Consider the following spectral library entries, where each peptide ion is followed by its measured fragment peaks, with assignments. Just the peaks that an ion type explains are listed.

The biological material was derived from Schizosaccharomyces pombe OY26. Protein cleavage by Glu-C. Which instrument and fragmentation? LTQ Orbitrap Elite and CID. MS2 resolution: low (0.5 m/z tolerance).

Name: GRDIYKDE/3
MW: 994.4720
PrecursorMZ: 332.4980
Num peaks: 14
136.01 13 imm. Y
197.11 7 b2-17
214.06 8 b2
277.63 53 y4^2
303.20 21 b5^2
373.26 9 y3-18
391.21 68 y3
392.18 9 y3 isotope
424.79 18 b7^2
442.23 45 b4
443.18 8 b4 isotope
536.25 15 y4-18
554.27 100 y4
555.28 18 y4 isotope
Estimated confidence: confident, 99%

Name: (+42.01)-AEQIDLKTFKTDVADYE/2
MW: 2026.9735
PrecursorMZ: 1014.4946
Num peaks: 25
311.18 14 y2
371.15 40 b3
484.25 65 b4
599.26 57 b5
712.38 19 b6
717.07 19 b12^2
923.53 29 b8-18 or y8-17
940.62 100 y8
1070.63 42 b9-18 or y9-17
1087.51 30 y9
1088.59 48 b9
1089.75 13 b9 isotope
1188.64 69 y10
1189.59 32 y10 isotope
1216.75 22 b10
1298.68 15 y11-18
1316.73 54 y11
1429.78 56 y12
1430.87 37 y12 isotope
1433.03 31 b12
1433.88 20 b12 isotope
1526.81 17 y13-18
1531.95 25 b13
1544.94 49 y13
1545.98 23 y13 isotope
Estimated confidence: confident, 99%